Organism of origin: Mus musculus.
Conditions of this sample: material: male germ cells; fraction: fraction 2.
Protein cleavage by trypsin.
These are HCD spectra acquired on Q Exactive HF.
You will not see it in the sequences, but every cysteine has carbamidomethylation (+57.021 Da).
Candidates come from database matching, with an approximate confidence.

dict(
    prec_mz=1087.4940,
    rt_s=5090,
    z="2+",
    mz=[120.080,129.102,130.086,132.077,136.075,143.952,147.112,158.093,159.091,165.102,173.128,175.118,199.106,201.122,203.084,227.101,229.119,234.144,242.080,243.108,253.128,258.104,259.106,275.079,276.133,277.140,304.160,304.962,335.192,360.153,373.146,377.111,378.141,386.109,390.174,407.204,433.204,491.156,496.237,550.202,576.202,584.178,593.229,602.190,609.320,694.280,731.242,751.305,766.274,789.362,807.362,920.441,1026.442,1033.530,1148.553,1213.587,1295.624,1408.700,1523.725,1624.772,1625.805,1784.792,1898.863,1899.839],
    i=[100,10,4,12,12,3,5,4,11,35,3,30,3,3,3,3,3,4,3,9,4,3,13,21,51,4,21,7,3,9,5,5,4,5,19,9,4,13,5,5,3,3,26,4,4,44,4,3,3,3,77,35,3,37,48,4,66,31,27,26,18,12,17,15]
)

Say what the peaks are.
175.118 y1 +R; 304.160 y2 +E; 433.204 y3 +E; 593.229 y4 +C; 694.280 y5 +T; 807.362 y6 +L; 920.441 y7 +I; 1033.530 y8 +L; 1148.553 y9 +D; 1295.624 y10 +F; 1408.700 y11 +L; 1523.725 y12 +D; 1624.772 y13 +T; 1784.792 y14 +C; 1898.863 y15 +N; 276.133 b2 +FQ; 390.174 b3 +N; 550.202 b4 +C; 766.274 b6 +TD; 1026.442 b8 +LF; 158.093 y1-NH3; 576.202 y4-NH3; 789.362 y6-H2O; 259.106 b2-NH3; 373.146 b3-NH3; 243.108 internal-QN; 275.079 internal-NC; 377.111 internal-CTD; 491.156 internal-NCTD; 120.080 imm F

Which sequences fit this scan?
FQNCTDLFDLILTCEER 99%